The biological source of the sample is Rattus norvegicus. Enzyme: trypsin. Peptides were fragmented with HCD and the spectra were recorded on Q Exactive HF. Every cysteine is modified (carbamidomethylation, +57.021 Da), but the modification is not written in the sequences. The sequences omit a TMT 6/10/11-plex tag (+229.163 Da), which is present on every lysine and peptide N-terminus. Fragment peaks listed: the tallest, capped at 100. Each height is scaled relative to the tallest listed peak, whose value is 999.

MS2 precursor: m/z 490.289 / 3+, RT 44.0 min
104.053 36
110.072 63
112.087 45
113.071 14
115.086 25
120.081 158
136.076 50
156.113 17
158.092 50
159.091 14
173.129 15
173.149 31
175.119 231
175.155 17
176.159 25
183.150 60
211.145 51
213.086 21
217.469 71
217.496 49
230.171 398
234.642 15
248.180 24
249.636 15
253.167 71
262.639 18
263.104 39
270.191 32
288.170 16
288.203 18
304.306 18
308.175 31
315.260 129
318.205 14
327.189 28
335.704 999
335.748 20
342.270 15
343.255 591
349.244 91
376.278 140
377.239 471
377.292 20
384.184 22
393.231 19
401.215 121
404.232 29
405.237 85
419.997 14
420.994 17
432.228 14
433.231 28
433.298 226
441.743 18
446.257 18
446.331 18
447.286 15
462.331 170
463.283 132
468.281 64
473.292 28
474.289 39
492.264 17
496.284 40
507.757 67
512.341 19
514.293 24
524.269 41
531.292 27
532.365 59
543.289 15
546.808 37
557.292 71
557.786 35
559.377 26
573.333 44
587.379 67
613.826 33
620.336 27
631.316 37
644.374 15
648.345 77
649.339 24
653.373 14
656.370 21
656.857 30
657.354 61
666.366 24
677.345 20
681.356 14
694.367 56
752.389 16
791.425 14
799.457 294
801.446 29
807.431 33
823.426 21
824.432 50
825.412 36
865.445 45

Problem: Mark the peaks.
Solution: 112.09 [imm(R-NH3)], 120.08 [imm(F)], 158.09 [y1-NH3], 175.12 [y1], 230.17 [cleaved tag], 327.19 [y5-NH3++], 335.70 [y5++], 349.24 [a1], 377.24 [b1], 384.18 [y3-NH3], 401.22 [y3], 433.23 [y7-NH3++], 441.74 [y7++], 474.29 [b2], 546.81 [y9++], 559.38 [a3], 587.38 [b3], 653.37 [y5-NH3], 799.46 [b5]

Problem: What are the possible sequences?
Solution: FPIPDLRPER (good, 90%)

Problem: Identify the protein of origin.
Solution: Autophagy related 2A (Atg2a, A0A8I6A310), residues 674 to 683.